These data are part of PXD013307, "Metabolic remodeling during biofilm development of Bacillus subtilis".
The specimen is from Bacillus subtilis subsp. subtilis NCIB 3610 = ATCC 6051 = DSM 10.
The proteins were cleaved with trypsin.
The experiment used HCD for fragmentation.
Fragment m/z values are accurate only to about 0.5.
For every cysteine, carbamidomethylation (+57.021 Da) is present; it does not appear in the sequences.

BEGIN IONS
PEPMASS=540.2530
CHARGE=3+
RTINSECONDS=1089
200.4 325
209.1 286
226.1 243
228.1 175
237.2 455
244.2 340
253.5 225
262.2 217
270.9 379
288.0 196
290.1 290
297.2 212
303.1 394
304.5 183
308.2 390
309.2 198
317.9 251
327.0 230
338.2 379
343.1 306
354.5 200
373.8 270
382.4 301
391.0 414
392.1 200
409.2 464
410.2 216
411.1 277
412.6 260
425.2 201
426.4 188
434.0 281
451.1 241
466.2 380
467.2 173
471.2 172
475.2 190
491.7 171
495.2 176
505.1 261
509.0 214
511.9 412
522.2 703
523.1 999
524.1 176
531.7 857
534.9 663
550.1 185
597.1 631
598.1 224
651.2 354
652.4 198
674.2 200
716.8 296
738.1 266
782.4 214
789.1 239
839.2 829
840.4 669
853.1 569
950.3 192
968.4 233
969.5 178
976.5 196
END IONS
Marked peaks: 338.2 y2, 466.2 y3, 597.1 y4, 782.4 y6, 839.2 y7, 968.4 y8, 237.2 b2, 308.2 b3, 409.2 b4, 523.1 b5, 262.2 b5^2, 651.2 b6, 391.0 b7^2, 511.9 b10^2, 290.1 b3-H2O, 209.1 a2, 524.1 b5 13C, 598.1 y4 13C, 652.4 b6 13C, 969.5 y8 13C
Hits:
1) HVATNQEGGQMQYR	0.99
Modifications: none | Explained intensity: 38% | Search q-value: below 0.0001 | Source protein: Catalase X (katX, P94377) | Location: 394-407 | Species: Bacillus subtilis | Order taken from the database: H1-V2, G9-Q10, Y13-R14